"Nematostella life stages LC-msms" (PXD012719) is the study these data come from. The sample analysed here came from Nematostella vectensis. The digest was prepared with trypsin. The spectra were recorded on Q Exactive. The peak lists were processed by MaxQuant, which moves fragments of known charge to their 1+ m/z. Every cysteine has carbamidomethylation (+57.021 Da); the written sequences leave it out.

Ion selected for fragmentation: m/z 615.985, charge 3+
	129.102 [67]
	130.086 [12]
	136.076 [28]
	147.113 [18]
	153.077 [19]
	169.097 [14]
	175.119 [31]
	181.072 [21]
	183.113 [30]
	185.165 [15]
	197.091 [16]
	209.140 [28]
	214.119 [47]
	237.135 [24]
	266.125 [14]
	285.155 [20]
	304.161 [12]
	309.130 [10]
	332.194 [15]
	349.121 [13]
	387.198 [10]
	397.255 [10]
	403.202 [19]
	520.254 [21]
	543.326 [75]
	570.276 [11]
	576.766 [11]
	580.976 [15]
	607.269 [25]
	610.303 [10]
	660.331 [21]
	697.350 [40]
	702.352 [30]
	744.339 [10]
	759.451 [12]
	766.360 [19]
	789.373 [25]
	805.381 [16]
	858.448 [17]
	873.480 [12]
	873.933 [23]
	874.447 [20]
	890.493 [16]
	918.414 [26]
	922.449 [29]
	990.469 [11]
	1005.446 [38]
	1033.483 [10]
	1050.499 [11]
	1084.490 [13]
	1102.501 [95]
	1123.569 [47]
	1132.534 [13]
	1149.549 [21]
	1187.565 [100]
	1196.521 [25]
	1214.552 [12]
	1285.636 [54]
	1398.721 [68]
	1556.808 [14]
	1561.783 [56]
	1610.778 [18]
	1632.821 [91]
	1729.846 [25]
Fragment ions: y1-H2O 129.102, y1-NH3 130.086, immonium Y 136.076, y1 147.113, b2-NH3 197.091, b2 214.119, b3 285.155, y3 397.255, precursor-NH3³⁺ 610.303, y15²⁺ 873.933, y9-H2O 1123.569, y11 1285.636, y12 1398.721, y13 1561.783, y14 1632.821, y15-NH3 1729.846
Candidate sequences: {"VNAYLSGHDHNLQHLK": "90%"}
Mods: none | Theoretical neutral mass: 1844.9282 Da | Share of listed intensity explained: 35% | Protein's organism: Nematostella vectensis | Observed mass: 1844.933 Da | Residues whose order the peaks leave open: S6-Q13, H14-L15